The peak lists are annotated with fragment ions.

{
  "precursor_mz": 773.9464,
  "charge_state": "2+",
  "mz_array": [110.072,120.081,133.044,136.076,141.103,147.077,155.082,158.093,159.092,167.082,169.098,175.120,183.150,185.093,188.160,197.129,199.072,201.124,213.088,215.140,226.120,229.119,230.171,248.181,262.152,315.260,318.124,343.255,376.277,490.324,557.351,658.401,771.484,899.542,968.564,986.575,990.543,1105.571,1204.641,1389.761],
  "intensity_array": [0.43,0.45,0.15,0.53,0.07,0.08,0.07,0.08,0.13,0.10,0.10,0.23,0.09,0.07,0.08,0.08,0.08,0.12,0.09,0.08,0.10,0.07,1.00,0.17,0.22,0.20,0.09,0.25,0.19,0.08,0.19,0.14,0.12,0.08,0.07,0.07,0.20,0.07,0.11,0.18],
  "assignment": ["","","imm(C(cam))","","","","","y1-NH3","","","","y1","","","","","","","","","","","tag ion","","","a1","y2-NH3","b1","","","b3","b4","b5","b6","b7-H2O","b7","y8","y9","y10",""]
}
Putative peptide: [TMT6plex]-IVDTLQSIIC[Carbamidomethyl]R
Match confidence: 99%
Calculated monoisotopic mass: 1545.8752 Da | Error: +2.0 ppm | Bond coverage: 8 of 10 | Protein match: Sec1 family domain-containing protein 2 (Scfd2, Q8BTY8) | Residues: 85-95 | Neutral mass: 1545.878 Da | Order not fixed by the main ion series: I8-C10

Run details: The sample was obtained from Mus musculus.